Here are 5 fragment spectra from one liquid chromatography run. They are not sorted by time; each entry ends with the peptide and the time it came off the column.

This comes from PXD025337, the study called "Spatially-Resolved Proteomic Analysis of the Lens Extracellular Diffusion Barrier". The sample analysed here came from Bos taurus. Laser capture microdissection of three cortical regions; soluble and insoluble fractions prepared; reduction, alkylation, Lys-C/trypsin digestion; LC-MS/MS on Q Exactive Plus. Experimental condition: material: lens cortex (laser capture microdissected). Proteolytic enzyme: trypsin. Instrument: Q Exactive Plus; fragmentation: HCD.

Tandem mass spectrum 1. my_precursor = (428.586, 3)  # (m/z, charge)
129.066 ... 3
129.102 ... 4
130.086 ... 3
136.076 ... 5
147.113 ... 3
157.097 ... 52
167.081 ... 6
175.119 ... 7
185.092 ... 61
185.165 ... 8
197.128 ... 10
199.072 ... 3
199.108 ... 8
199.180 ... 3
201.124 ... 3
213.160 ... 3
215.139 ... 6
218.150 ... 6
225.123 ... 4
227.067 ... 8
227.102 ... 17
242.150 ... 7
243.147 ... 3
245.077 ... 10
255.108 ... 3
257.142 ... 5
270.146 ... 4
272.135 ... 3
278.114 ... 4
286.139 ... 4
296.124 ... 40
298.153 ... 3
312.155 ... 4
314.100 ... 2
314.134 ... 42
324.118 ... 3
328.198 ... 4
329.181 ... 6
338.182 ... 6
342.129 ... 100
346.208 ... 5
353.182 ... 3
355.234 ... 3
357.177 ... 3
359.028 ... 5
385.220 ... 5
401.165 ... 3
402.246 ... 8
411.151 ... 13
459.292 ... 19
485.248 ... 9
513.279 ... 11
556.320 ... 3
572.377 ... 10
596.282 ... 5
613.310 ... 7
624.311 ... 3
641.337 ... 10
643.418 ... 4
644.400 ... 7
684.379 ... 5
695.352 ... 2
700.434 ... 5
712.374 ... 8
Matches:
1) N(deam)RLQAGALLQAK (prob. 0.99)
Annotation: 129.102 (y1-18), 130.086 (y1-17), 147.113 (y1), 201.124 (y2-17), 218.150 (y2), 255.108 (b2-17), 257.142 (b4^2), 272.135 (b2), 328.198 (y3-18), 329.181 (y3-17), 346.208 (y3), 385.220 (b3), 459.292 (y4), 513.279 (b4), 572.377 (y5), 624.311 (b6-17), 641.337 (b6), 643.418 (y6), 684.379 (a7), 695.352 (b7-17), 700.434 (y7), 712.374 (b7)
tR = 33.4 min

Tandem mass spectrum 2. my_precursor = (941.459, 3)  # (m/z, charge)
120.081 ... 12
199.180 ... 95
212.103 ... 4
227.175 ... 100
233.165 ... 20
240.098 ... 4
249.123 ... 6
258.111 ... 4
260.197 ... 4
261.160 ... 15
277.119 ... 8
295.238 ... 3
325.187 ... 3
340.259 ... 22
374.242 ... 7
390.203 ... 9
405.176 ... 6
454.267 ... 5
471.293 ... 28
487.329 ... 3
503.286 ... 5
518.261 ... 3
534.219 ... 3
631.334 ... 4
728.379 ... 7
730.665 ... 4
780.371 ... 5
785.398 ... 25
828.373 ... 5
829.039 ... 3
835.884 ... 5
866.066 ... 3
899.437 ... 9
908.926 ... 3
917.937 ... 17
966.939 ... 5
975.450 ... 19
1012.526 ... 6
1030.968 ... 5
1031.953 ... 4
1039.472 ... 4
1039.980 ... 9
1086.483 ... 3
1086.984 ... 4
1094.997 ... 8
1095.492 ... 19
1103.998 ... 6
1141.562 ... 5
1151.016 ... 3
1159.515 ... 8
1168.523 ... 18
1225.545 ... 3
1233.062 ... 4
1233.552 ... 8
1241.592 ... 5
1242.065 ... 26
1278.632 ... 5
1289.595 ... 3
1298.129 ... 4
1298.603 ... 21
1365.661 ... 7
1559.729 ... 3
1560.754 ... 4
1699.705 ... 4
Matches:
1) IIIFEQEN(deam)FQGHSHELNGPC(cam)PNLK (prob. 0.95)
Annotation: 120.081 (immonium F), 199.180 (a2), 212.103 (internal PN), 227.175 (b2), 233.165 (internal IF-28), 240.098 (internal EQ-18), 249.123 (internal FE-28), 258.111 (internal EQ), 260.197 (y2), 261.160 (internal IF), 277.119 (internal FE), 325.187 (internal PNL), 340.259 (b3), 374.242 (y3), 390.203 (internal IFE), 405.176 (internal FEQ), 454.267 (y4-17), 471.293 (y4), 487.329 (b4), 503.286 (internal IIFE), 518.261 (internal IFEQ), 534.219 (internal FEQE), 631.334 (y5), 728.379 (y6), 780.371 (y14^2), 785.398 (y7), 828.373 (y21^3), 835.884 (y15-17^2), 866.066 (y22^3), 899.437 (y8), 908.926 (y16-18^2), 917.937 (y16^2), 966.939 (y17-17^2), 975.450 (y17^2), 1012.526 (y9), 1030.968 (y18-18^2), 1039.472 (b18-17^2), 1039.980 (y18^2), 1094.997 (y19-18^2), 1095.492 (y19-17^2), 1103.998 (y19^2), 1141.562 (y10), 1159.515 (y20-18^2), 1168.523 (y20^2), 1233.062 (y21-18^2), 1233.552 (y21-17^2), 1242.065 (y21^2), 1278.632 (y11), 1289.595 (y22-18^2), 1298.603 (y22^2), 1365.661 (y12), 1559.729 (y14)
tR = 44.3 min

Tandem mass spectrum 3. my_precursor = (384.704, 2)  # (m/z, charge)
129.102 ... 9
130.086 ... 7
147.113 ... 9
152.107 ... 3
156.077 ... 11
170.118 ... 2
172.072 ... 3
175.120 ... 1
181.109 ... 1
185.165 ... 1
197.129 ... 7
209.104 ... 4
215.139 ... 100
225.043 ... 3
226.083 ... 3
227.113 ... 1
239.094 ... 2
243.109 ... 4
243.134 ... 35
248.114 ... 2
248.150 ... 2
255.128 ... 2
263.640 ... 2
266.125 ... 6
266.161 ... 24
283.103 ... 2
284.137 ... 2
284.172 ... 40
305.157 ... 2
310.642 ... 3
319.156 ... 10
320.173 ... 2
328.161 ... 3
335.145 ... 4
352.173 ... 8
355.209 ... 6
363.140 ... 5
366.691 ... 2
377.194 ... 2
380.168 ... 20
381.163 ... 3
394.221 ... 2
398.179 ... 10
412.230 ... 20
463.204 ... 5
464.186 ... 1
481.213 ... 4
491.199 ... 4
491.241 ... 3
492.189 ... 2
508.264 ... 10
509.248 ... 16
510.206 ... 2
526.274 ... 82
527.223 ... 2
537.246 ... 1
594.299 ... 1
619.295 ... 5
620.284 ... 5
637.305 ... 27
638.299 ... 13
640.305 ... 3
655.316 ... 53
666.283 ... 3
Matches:
1) LENGAHK (prob. 0.99)
Annotation: 129.102 (y1-18), 130.086 (y1-17), 147.113 (y1), 172.072 (internal NG), 181.109 (internal AH-28), 209.104 (internal AH), 215.139 (a2), 243.109 (internal NGA), 243.134 (b2), 255.128 (y5-17^2), 263.640 (y5^2), 266.125 (internal GAH), 266.161 (y2-18), 284.172 (y2), 319.156 (y6-18^2), 328.161 (y6^2), 355.209 (y3), 380.168 (internal NGAH), 394.221 (y4-18), 412.230 (y4), 509.248 (y5-17), 526.274 (y5), 637.305 (y6-18), 655.316 (y6)
tR = 19.7 min

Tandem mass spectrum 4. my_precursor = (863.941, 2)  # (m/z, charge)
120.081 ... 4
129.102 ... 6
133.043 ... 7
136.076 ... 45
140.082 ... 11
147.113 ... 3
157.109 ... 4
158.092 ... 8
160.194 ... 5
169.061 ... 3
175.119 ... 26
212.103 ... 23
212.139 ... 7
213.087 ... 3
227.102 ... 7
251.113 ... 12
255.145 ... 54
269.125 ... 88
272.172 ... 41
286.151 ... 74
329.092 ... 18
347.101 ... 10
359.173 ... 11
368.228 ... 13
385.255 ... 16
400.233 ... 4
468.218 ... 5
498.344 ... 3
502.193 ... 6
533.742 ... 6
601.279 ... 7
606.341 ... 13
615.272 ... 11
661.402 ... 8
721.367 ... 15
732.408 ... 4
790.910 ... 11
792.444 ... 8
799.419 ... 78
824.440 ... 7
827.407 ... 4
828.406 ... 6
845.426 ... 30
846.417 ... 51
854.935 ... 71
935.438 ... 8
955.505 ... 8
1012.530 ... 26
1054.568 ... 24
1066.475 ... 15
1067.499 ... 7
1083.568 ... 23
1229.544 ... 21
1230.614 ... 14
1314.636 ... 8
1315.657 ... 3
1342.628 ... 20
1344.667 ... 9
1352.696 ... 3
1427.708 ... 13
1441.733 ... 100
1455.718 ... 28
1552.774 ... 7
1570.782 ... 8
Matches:
1) ERPNFAGYMYILPR (prob. 0.99)
Annotation: 120.081 (immonium F), 136.076 (immonium Y), 157.109 (y1-18), 158.092 (y1-17), 175.119 (y1), 212.103 (internal PN), 255.145 (y2-17), 269.125 (b2-17), 272.172 (y2), 286.151 (b2), 359.173 (internal PNF), 368.228 (y3-17), 385.255 (y3), 468.218 (b8^2), 498.344 (y4), 533.742 (b9^2), 615.272 (b10^2), 661.402 (y5), 721.367 (y12^2), 790.910 (y13-17^2), 792.444 (y6), 799.419 (y13^2), 854.935 (prec-18^2), 935.438 (b8), 955.505 (y7), 1012.530 (y8), 1066.475 (b9), 1083.568 (y9), 1229.544 (b10), 1314.636 (a11), 1342.628 (b11), 1344.667 (y11), 1427.708 (a12), 1441.733 (y12), 1455.718 (b12), 1552.774 (b13)
tR = 50.2 min

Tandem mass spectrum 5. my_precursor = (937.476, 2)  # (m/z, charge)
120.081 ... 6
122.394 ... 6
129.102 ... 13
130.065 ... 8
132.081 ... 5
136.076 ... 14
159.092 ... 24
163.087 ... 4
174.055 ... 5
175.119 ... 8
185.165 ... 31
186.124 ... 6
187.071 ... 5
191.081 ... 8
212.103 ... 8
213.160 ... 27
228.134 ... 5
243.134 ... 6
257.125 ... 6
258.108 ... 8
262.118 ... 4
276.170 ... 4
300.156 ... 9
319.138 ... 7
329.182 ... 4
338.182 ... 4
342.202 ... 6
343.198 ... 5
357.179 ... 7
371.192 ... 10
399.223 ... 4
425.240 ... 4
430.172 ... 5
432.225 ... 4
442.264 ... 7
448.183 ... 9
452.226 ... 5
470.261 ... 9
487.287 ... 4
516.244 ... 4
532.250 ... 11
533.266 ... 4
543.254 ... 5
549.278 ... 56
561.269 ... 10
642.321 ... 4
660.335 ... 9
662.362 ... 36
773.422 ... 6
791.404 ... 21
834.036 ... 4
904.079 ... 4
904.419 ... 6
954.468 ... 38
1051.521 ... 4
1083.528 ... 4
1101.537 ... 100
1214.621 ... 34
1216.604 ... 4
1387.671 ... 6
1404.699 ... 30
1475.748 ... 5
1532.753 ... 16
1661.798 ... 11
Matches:
1) VLEGAW(kyn)IFYELPNYR (prob. 0.90)
Annotation: 120.081 (immonium F), 136.076 (immonium Y), 159.092 (immonium W), 175.119 (y1), 185.165 (a2), 187.071 (internal EG), 212.103 (internal PN), 213.160 (b2), 243.134 (internal LE), 258.108 (internal EGA), 262.118 (internal AW(kyn)), 300.156 (internal LEG), 319.138 (internal GAW(kyn)), 338.182 (y2), 342.202 (b3), 371.192 (internal LEGA), 399.223 (b4), 432.225 (internal GAW(kyn)I), 442.264 (a5), 448.183 (internal EGAW(kyn)), 452.226 (y3), 470.261 (b5), 532.250 (y4-17), 549.278 (y4), 642.321 (b6-18), 660.335 (b6), 662.362 (y5), 773.422 (b7), 791.404 (y6), 954.468 (y7), 1083.528 (y8-18), 1101.537 (y8), 1214.621 (y9), 1387.671 (y10-17), 1404.699 (y10), 1532.753 (y12), 1661.798 (y13)
tR = 60.1 min